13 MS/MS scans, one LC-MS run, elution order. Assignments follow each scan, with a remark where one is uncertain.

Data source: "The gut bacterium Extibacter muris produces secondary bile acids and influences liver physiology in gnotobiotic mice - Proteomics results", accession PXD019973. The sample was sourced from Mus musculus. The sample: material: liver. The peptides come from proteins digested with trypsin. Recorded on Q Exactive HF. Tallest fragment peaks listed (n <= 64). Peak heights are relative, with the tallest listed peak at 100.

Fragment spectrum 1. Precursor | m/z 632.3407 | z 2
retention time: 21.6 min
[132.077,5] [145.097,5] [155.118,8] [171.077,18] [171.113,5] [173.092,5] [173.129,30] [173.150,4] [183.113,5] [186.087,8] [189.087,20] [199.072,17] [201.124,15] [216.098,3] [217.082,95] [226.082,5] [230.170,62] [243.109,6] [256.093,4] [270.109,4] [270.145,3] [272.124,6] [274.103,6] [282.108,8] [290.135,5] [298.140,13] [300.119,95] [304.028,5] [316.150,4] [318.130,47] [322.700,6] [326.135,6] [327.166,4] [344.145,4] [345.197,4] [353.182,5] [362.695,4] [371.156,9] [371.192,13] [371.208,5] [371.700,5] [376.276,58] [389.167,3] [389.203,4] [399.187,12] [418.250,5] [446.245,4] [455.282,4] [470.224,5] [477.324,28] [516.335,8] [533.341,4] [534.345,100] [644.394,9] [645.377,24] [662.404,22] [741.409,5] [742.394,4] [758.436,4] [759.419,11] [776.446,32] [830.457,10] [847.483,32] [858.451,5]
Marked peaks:
376.276 → y1
477.324 → y2
534.345 → y3
662.404 → y4
776.446 → y5
847.483 → y6
217.082 → b2
318.130 → b3
516.335 → y3-18
644.394 → y4-18
645.377 → y4-17
758.436 → y5-18
759.419 → y5-17
830.457 → y6-17
199.072 → b2-18
300.119 → b3-18
399.187 → b4-18
470.224 → b5-18
189.087 → a2
290.135 → a3
171.113 → int. VA
173.129 → int. TV-28
183.113 → int. TV-18
186.087 → int. AN
201.124 → int. TV
243.109 → int. NQ
298.140 → int. DTV-18
316.150 → int. DTV
230.170 → cleaved tag
Best candidate: TDTVANQGTK[TMT6plex] (prob. 99%)
Modified residues: a TMT 6/10/11-plex tag on K10; Molecular formula: C49[13C]4H91N14[15N]O20; From protein: Ribosome-binding protein 1 (Rrbp1, Q99PL5); Protein positions: 743-752; Neutral mass: 1262.667 Da

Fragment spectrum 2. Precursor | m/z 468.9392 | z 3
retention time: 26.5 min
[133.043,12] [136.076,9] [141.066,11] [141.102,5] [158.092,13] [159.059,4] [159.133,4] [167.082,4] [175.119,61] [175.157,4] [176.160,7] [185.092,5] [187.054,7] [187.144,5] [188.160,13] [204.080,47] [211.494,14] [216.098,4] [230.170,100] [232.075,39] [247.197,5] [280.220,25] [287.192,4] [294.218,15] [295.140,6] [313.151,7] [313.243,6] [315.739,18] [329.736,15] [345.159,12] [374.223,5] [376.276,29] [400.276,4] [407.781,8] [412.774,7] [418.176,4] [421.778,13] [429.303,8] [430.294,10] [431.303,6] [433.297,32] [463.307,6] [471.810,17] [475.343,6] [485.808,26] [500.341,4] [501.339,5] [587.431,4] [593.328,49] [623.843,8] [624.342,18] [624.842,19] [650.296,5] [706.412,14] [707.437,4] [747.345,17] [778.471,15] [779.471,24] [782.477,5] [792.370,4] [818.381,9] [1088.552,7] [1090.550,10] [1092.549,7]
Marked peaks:
175.119 → y1
650.296 → y5
747.345 → y6
818.381 → y7
587.431 → b1
294.218 → b1(2+)
329.736 → b2(2+)
421.778 → b4(2+)
485.808 → b5(2+)
158.092 → y1-17
418.176 → y3-17
412.774 → b4-18(2+)
295.140 → int. PSQ-18
313.151 → int. PSQ
230.170 → cleaved tag
Best candidate: [TMT6plex]-K[TMT6plex]APSQMER (prob. 99%)
Modified residues: a TMT 6/10/11-plex tag on the N-terminus and a TMT 6/10/11-plex tag on K1; Molecular formula: C54[13C]8H107N15[15N]2O17S; From protein: Protein S100-A9 (S100a9, P31725); Protein positions: 4-11; Neutral mass: 1403.796 Da

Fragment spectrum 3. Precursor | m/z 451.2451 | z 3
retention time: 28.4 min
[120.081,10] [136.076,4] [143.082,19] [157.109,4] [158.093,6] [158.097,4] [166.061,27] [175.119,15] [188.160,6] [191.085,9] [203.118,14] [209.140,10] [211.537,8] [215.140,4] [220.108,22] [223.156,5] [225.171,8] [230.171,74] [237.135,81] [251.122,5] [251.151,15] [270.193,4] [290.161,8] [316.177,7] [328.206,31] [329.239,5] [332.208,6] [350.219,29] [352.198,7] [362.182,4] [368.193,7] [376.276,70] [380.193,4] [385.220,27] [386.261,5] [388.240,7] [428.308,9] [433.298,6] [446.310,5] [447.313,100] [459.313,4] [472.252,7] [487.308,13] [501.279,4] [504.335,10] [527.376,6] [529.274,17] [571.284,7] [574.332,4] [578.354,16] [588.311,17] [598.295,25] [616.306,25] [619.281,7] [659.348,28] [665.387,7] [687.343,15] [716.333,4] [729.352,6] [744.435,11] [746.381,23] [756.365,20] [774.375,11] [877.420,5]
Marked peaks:
376.276 → y1
447.313 → y2
578.354 → y3
665.387 → y4
270.193 → b2
385.220 → b3
472.252 → b4
529.274 → b5
616.306 → b6
687.343 → b7
774.375 → b8
368.193 → b3-17
598.295 → b6-18
756.365 → b8-18
501.279 → a5
588.311 → a6
659.348 → a7
746.381 → a8
230.171 → cleaved tag
Best candidate: RLDSGSASMAK[TMT6plex] (prob. 99%)
Modified residues: a TMT 6/10/11-plex tag on K11; Molecular formula: C52[13C]4H99N16[15N]O19S; From protein: Long-chain specific acyl-CoA dehydrogenase, mitochondrial (Acadl, P51174); Protein positions: 359-369; Neutral mass: 1350.713 Da

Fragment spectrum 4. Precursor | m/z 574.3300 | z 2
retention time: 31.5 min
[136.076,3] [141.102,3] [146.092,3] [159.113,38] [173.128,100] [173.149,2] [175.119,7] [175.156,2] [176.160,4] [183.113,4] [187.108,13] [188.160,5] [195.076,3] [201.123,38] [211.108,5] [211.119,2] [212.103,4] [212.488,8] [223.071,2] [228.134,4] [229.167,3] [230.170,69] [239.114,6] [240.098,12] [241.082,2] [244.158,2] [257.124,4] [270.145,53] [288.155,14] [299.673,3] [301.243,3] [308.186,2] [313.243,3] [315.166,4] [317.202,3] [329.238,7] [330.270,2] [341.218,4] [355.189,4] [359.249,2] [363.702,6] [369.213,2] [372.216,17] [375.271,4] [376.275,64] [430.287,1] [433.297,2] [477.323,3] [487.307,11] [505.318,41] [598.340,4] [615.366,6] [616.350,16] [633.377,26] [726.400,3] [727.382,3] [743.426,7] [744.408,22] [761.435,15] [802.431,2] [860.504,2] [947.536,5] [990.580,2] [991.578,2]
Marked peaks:
376.275 → y1
505.318 → y2
633.377 → y3
761.435 → y4
860.504 → y5
947.536 → y6
201.123 → b2
288.155 → b3
359.249 → y1-17
487.307 → y2-18
615.366 → y3-18
616.350 → y3-17
743.426 → y4-18
744.408 → y4-17
372.216 → y4-18(2+)
183.113 → b2-18
270.145 → b3-18
369.213 → b4-18
173.128 → a2
159.113 → int. SV-28
187.108 → int. SV
228.134 → int. VQ
257.124 → int. QQ
315.166 → int. SVQ
230.170 → cleaved tag
Best candidate: SISVQQEK[TMT6plex] (prob. 99%)
Modified residues: a TMT 6/10/11-plex tag on K8; Molecular formula: C46[13C]4H87N12[15N]O17; From protein: ATP synthase peripheral stalk subunit b, mitochondrial (Atp5pb, Q9CQQ7); Protein positions: 226-233; Neutral mass: 1146.645 Da

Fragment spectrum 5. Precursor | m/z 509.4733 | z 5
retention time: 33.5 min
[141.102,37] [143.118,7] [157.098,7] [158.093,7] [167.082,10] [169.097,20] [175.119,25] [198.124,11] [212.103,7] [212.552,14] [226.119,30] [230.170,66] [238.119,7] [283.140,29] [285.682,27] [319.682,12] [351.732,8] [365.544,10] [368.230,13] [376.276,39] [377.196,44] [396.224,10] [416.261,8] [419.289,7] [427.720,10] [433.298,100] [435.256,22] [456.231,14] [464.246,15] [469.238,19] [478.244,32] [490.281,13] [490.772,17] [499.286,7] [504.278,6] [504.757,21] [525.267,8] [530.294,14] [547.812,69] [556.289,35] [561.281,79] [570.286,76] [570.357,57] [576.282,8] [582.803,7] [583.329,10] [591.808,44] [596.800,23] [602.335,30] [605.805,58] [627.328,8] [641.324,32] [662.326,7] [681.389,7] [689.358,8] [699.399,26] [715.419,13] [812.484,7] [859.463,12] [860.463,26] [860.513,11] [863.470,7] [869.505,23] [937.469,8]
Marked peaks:
376.276 → y1
433.298 → y2
570.357 → y3
285.682 → y3(2+)
699.399 → y4
812.484 → y5
869.505 → y6
435.256 → y6(2+)
499.286 → y7(2+)
547.812 → y8(2+)
365.544 → y8(3+)
583.329 → y9(2+)
530.294 → y14(3+)
319.682 → b3(2+)
377.196 → b4(2+)
427.720 → b5(2+)
478.244 → b6(2+)
570.286 → b8(2+)
605.805 → b9(2+)
641.324 → b10(2+)
681.389 → y4-18
490.281 → y7-18(2+)
490.772 → y7-17(2+)
937.469 → b6-18
469.238 → b6-18(2+)
561.281 → b8-18(2+)
596.800 → b9-18(2+)
141.102 → int. AP-28
169.097 → int. AP
198.124 → int. PQ-28
226.119 → int. PQ
283.140 → int. PQG
396.224 → int. PQGL
525.267 → int. PQGLE
662.326 → int. PQGLEH
230.170 → cleaved tag
Best candidate: [TMT6plex]-HRDDTTP[Oxidation]AAAPAPQGLEHGK[TMT6plex] (prob. 75%)
Neutral mass: 2542.330 Da

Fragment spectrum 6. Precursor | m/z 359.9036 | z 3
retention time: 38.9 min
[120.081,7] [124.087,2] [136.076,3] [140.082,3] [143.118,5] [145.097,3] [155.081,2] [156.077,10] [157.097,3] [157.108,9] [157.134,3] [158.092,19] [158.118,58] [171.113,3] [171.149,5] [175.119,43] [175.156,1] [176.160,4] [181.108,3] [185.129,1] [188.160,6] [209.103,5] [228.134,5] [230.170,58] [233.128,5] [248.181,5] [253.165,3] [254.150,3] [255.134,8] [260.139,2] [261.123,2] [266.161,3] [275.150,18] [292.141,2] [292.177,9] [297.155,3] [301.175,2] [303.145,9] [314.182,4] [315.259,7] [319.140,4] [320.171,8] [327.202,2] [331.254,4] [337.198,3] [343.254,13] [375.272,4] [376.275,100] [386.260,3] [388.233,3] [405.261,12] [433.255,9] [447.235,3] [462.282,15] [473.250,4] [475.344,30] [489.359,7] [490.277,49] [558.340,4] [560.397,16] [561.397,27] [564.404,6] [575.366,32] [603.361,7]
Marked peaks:
376.275 → y1
475.344 → y2
320.171 → b2
433.255 → b3
490.277 → b4
603.361 → b5
303.145 → b2-17
473.250 → b4-17
292.177 → a2
405.261 → a3
462.282 → a4
575.366 → a5
136.076 → Y immonium
230.170 → cleaved tag
Best candidate: RYIGIVK[TMT6plex] (prob. 98%)
Modified residues: a TMT 6/10/11-plex tag on K7; Molecular formula: C48[13C]4H89N12[15N]O11; From protein: Heterogeneous nuclear ribonucleoprotein F (Hnrnpf, Q9Z2X1); Protein positions: 218-224; Neutral mass: 1076.689 Da

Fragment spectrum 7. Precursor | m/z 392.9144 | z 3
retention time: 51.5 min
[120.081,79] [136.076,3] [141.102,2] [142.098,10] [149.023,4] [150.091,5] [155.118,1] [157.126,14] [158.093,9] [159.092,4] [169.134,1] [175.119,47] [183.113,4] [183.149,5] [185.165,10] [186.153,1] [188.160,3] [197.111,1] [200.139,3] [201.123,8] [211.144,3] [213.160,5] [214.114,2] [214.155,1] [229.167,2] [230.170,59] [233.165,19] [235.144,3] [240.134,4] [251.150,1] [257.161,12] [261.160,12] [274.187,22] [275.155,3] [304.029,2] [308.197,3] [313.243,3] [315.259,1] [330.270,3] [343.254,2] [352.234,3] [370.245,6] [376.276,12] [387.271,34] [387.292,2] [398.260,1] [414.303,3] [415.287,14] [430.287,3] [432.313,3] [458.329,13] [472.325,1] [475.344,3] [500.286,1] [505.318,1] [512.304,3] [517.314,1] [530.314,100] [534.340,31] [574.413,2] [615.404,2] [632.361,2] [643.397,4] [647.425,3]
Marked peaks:
175.119 → y1
274.187 → y2
387.271 → y3
534.340 → y4
647.425 → y5
415.287 → b2
530.314 → b3
643.397 → b4
158.093 → y1-17
257.161 → y2-17
370.245 → y3-17
517.314 → y4-17
398.260 → b2-17
512.304 → b3-18
330.270 → a1
387.292 → a2
615.404 → a4
185.165 → int. LV-28
213.160 → int. LV
233.165 → int. IF-28
261.160 → int. IF
120.081 → F immonium
230.170 → cleaved tag
Best candidate: K[TMT6plex]GDIFLVR (prob. 90%); else [TMT6plex]-KGDIFLVR (prob. 5%)
Modified residues: a TMT 6/10/11-plex tag on K1; Molecular formula: C52[13C]4H94N13[15N]O13; From protein: Transitional endoplasmic reticulum ATPase (Vcp, Q01853); Protein positions: 148-155; Neutral mass: 1175.721 Da

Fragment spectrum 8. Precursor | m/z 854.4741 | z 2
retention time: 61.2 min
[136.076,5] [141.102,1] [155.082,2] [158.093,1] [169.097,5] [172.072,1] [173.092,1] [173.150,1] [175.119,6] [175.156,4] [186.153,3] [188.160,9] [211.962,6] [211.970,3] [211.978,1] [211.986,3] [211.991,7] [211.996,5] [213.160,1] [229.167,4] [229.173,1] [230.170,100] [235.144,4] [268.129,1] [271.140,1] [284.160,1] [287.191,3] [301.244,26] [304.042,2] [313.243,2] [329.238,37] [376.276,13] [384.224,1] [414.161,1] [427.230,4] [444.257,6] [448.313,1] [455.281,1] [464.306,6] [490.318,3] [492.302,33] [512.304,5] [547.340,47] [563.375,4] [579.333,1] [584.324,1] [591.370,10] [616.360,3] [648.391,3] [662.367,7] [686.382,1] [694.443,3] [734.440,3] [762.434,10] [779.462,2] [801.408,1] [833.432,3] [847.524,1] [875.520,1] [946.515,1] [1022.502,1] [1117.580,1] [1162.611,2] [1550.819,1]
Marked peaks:
376.276 → y1
490.318 → y2
547.340 → y3
662.367 → y4
833.432 → y6
946.515 → y7
1117.580 → y9
329.238 → b1
492.302 → b2
591.370 → b3
648.391 → b4
762.434 → b5
875.520 → b6
301.244 → a1
464.306 → a2
563.375 → a3
734.440 → a5
847.524 → a6
172.072 → int. GN
271.140 → int. VGN
384.224 → int. VGNL
136.076 → Y immonium
230.170 → cleaved tag
Best candidate: [TMT6plex]-VYVGNLGNN[Deamidated]GNK[TMT6plex] (prob. 99%)
Modified residues: a TMT 6/10/11-plex tag on the N-terminus, deamidation on N9 and a TMT 6/10/11-plex tag on K12; Molecular formula: C69[13C]8H124N18[15N]2O23; From protein: Serine/arginine-rich splicing factor 3 (Srsf3, P84104); Protein positions: 12-23; Neutral mass: 1706.934 Da

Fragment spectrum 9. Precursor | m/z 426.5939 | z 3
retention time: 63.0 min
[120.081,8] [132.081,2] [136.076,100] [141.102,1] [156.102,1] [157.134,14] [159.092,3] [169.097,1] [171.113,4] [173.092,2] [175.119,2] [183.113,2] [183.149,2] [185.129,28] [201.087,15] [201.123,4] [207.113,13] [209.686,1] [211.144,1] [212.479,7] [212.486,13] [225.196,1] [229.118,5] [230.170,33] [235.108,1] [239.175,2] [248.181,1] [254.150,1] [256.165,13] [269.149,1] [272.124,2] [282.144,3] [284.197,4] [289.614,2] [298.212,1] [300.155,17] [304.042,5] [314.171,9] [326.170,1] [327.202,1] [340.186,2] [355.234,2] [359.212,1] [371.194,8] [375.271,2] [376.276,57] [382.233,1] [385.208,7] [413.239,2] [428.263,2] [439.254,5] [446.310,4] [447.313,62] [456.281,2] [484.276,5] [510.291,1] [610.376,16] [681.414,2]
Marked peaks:
376.276 → y1
447.313 → y2
610.376 → y3
681.414 → y4
185.129 → b2
314.171 → b3
413.239 → b4
484.276 → b5
157.134 → a2
456.281 → a5
171.113 → int. VA
173.092 → int. AE-28
201.087 → int. AE
201.123 → int. EV-28
207.113 → int. AY-28
229.118 → int. EV
235.108 → int. AY
256.165 → int. ALA
282.144 → int. AEV-18
284.197 → int. VAL
300.155 → int. AEV
355.234 → int. VALA
371.194 → int. AEVA
136.076 → Y immonium
230.170 → cleaved tag
Best candidate: LAEVALAYAK[TMT6plex] (prob. 99%)
Modified residues: a TMT 6/10/11-plex tag on K10; Molecular formula: C57[13C]4H101N12[15N]O16; From protein: Delta-aminolevulinic acid dehydratase (Alad, P10518); Protein positions: 150-159; Neutral mass: 1276.760 Da

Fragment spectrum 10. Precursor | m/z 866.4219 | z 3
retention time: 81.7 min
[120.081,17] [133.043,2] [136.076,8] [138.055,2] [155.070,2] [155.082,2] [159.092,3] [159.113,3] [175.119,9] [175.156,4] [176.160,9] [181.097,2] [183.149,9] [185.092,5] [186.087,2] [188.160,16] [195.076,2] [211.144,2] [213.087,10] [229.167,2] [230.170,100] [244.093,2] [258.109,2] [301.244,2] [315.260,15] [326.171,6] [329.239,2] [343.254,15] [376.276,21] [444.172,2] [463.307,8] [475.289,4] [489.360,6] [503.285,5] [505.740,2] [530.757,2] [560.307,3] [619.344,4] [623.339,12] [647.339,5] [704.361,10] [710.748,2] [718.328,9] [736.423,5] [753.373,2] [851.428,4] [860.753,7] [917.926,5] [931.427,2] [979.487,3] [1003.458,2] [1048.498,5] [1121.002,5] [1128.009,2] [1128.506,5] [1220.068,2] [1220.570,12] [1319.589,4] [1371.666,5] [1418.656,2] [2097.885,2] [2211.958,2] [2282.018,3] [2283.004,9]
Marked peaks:
376.276 → y1
463.307 → y2
623.339 → y3
736.423 → y4
1319.589 → y9
1418.656 → y10
1128.009 → y18(2+)
343.254 → b1
503.285 → b2
560.307 → b3
647.339 → b4
704.361 → b5
851.428 → b6
979.487 → b7
315.260 → a1
475.289 → a2
619.344 → a4
860.753 → precursor-17(3+)
120.081 → F immonium
133.043 → C(cam) immonium
230.170 → cleaved tag
1128.506 → y18(2+) isotope
Best candidate: [TMT6plex]-LC[Carbamidomethyl]GSGFQSIVSGC[Carbamidomethyl]QEIC[Carbamidomethyl]SK[TMT6plex] with a sodium ion in place of a proton (+21.982 Da); the site is not settled (prob. 90%)
From protein: 3-ketoacyl-CoA thiolase, mitochondrial (Acaa2, Q8BWT1); Protein positions: 91-109; Neutral mass: 2596.244 Da

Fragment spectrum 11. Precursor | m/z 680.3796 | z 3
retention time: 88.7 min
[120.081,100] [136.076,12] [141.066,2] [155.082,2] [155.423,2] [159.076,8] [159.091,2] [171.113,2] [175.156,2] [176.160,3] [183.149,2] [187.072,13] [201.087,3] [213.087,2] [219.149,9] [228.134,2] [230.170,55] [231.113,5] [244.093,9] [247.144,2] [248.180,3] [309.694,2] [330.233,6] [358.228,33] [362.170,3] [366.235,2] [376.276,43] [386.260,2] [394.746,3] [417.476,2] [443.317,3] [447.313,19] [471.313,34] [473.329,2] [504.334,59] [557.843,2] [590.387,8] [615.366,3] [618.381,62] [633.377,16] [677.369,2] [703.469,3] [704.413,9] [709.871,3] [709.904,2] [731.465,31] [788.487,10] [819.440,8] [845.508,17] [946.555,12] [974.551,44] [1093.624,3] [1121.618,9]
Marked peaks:
376.276 → y1
447.313 → y2
504.334 → y3
633.377 → y4
704.413 → y5
819.440 → y6
358.228 → b1
471.313 → b2
618.381 → b3
731.465 → b4
788.487 → b5
845.508 → b6
974.551 → b7
1121.618 → b8
615.366 → y4-18
330.233 → a1
443.317 → a2
590.387 → a3
703.469 → a4
946.555 → a7
1093.624 → a8
159.076 → int. GE-28
171.113 → int. IG
187.072 → int. GE
201.087 → int. AE
219.149 → int. FV-28
228.134 → int. IGG
244.093 → int. GGE
247.144 → int. FV
362.170 → int. FVD
120.081 → F immonium
230.170 → cleaved tag
Best candidate: [TMT6plex]-QLFIGGEFVDAEGAK[TMT6plex] (prob. 99%)
Modified residues: a TMT 6/10/11-plex tag on the N-terminus and a TMT 6/10/11-plex tag on K15; Molecular formula: C88[13C]8H149N19[15N]2O27; From protein: Cytosolic 10-formyltetrahydrofolate dehydrogenase (Aldh1l1, Q8R0Y6); Protein positions: 423-437; Neutral mass: 2038.117 Da

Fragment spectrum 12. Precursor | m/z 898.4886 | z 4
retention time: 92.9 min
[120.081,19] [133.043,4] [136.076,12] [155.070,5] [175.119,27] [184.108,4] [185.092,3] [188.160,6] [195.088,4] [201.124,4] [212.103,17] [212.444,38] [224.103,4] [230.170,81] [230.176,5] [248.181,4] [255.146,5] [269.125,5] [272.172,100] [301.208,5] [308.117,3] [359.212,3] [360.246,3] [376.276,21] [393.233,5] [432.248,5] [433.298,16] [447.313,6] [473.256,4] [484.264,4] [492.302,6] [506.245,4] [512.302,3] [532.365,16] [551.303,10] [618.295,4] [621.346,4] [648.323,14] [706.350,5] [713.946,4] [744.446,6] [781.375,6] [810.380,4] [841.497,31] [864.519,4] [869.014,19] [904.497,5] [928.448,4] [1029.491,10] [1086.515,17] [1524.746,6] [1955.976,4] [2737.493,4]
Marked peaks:
376.276 → y1
433.298 → y2
532.365 → y3
744.446 → y5
841.497 → y6
713.946 → y9(2+)
864.519 → y12(2+)
393.233 → b1
492.302 → b2
621.346 → b3
781.375 → b4
928.448 → b5
1029.491 → b6
1086.515 → b7
269.125 → int. GPN
120.081 → F immonium
133.043 → C(cam) immonium
136.076 → Y immonium
230.170 → cleaved tag
Best candidate: [TMT6plex]-YVEC[Carbamidomethyl]FTGPNIMALHGMLIN[Deamidated]K[TMT6plex]PPDVGK[TMT6plex] at M+1 (prob. 50%); else [TMT6plex]-YVEC[Carbamidomethyl]FTGPNIMALHGMLINK[TMT6plex]PPDVGK[TMT6plex] at M+2 (prob. 20%); else [TMT6plex]-YVEC[Carbamidomethyl]FTGPN[Deamidated]IMALHGMLINK[TMT6plex]PPDVGK[TMT6plex] at M+1 (prob. 20%)
From protein: Phytanoyl-CoA dioxygenase, peroxisomal (Phyh, O35386); Protein positions: 142-167; Neutral mass: 3589.925 Da (M+1 peak)

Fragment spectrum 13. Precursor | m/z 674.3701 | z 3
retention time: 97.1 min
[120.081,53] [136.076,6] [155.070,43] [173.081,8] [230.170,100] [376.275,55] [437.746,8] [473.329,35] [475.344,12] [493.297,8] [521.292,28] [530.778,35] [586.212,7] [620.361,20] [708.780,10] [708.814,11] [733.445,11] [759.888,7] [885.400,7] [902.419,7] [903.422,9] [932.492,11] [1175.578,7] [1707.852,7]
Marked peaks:
376.275 → y1
475.344 → y2
437.746 → y5(2+)
530.778 → y7(2+)
1175.578 → y8
521.292 → b3
620.361 → b4
733.445 → b5
493.297 → a3
120.081 → F immonium
230.170 → cleaved tag
Best candidate: [TMT6plex]-GSFVLLDGETFEVK[TMT6plex] with a sodium ion in place of a proton (+21.982 Da); the site is not settled (prob. 90%)
Neutral mass: 2020.088 Da